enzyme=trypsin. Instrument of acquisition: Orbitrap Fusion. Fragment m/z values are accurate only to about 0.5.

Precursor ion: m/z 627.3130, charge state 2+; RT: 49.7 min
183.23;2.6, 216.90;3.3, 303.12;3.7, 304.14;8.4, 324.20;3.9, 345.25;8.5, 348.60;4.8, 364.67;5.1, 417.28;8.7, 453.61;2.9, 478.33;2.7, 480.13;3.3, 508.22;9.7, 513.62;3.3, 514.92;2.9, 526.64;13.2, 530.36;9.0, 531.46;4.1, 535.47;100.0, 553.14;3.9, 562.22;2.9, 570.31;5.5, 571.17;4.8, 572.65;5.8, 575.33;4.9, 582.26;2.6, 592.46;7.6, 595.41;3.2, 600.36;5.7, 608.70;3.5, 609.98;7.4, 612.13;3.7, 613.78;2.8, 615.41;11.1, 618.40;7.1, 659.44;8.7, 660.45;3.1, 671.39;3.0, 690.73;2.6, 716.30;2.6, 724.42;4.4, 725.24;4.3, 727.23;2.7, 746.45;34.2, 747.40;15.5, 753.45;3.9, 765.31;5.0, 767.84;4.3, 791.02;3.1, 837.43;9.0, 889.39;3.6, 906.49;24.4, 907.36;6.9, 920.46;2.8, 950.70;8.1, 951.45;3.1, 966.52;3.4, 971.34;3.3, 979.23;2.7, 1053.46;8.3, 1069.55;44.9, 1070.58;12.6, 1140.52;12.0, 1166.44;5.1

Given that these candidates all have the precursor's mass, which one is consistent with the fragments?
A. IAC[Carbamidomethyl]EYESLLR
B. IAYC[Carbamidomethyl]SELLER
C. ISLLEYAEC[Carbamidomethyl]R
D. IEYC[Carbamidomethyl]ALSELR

B fits best. Matches among the b and y ions: 6 for A, 17 for B, 4 for C and 5 for D.

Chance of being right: 99%
Peak labels: 304.14 = y2 +ER; 417.28 = y3 +L; 530.36 = y4 +L; 659.44 = y5 +E; 746.45 = y6 +S; 906.49 = y7 +C[Carbamidomethyl]; 1069.55 = y8 +Y; 535.47 = y8^2; 1140.52 = y9 +A; 508.22 = b4; 595.41 = b5 +S; 724.42 = b6 +E; 837.43 = b7 +L; 950.70 = b8 +L; 889.39 = y7-NH3; 618.40 = precursor-H2O^2; 531.46 = y4 iso1; 660.45 = y5 iso1; 747.40 = y6 iso1; 907.36 = y7 iso1; 1070.58 = y8 iso1